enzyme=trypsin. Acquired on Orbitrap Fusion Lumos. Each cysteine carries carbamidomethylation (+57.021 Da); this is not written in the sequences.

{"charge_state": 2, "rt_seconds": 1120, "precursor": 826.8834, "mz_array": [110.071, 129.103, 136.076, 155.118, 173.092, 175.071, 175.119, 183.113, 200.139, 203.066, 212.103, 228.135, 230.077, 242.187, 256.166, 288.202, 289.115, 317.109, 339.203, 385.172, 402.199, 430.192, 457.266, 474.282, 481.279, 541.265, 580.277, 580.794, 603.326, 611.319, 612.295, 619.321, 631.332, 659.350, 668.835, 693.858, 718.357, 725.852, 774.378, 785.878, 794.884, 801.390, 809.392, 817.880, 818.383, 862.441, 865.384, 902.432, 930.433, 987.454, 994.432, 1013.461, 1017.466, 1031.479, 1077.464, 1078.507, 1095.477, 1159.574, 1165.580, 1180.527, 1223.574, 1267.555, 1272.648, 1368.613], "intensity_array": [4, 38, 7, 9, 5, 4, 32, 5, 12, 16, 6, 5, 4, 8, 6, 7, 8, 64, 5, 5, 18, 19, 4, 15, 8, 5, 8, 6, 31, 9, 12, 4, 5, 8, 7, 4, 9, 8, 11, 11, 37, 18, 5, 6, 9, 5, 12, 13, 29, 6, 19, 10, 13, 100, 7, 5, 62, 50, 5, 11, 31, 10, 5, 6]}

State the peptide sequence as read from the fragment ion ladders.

In neutral form, the 2+ precursor at m/z 826.8834 has a mass of 1651.752 Da.

From the C-terminus, the y series, with water plus one proton (19.018) as its origin:
y1 175.119: +156.101 = R
y2 288.202: +113.083 = L/I
y3 474.282: +186.080 = W
y4 603.326: +129.044 = E
y5 718.357: +115.031 = D
y6 865.384: +147.027 = M(+15.99)
y7 994.432: +129.048 = E
y8 1095.477: +101.045 = T
y9 1223.574: +128.097 = K
Interval from the last y ion to the full peptide (MH+): 429.19 = a gap (residues unknown)

Beginning at a proton (1.007), read the b ions from the N-terminus:
b2 203.066: +202.059 = tentatively A + M, or D + S, order unknown
b3 317.109: +114.043 = N
b4 430.192: +113.083 = L/I

Combined: (202.059 Da)NLKTEM(+15.99)DEWLR. These steps give only the mass of each gap. L = Leu or Ile.

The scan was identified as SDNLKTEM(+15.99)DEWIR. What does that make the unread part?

202.059 Da is SD, whose residues add up to 202.059.
Its calculated mass is 1651.751 Da, and the precursor gives 1651.752.

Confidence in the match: confident
Fragment assignments: 175.071 is a2, 175.119 is y1, 200.139 is int(NL-CO), 203.066 is b2, 228.135 is int(NL), 230.077 is int(DN), 242.187 is int(LK), 288.202 is y2, 289.115 is a3, 317.109 is b3, 402.199 is a4, 430.192 is b4, 474.282 is y3, 541.265 is b5-NH3, 603.326 is y4, 612.295 is y9^2, 668.835 is y10^2, 693.858 is y11-CH4SO^2, 718.357 is y5, 725.852 is y11^2, 794.884 is parent-CH4SO^2, 801.390 is y6-CH4SO, 817.880 is parent-H2O^2, 818.383 is parent-H2O^2 M+1, 865.384 is y6, 930.433 is y7-CH4SO, 994.432 is y7, 1031.479 is y8-CH4SO, 1077.464 is y8-H2O, 1095.477 is y8, 1159.574 is y9-CH4SO, 1223.574 is y9